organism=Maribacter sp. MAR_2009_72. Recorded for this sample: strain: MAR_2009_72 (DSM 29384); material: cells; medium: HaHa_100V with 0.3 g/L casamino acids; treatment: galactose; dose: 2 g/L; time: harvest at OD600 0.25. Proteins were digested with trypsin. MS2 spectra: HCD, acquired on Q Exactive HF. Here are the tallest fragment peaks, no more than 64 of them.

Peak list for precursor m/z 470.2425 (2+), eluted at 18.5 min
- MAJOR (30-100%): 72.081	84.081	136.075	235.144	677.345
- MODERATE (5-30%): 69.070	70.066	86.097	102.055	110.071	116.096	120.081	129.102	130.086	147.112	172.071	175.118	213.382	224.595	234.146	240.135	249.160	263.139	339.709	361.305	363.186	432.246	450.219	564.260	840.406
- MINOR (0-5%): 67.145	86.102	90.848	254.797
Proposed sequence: VYLNSSEK (very strong)
Intensity explained: 79%
Order taken from the database: S6-E7
Explained peaks:
147.112 y1
363.186 y3
450.219 y4
564.260 y5
677.345 y6
840.406 y7
263.139 b2
129.102 y1-H2O
130.086 y1-NH3
235.144 a2
72.081 immonium V
84.081 immonium K-NH3
86.097 immonium L/I
102.055 immonium E
136.075 immonium Y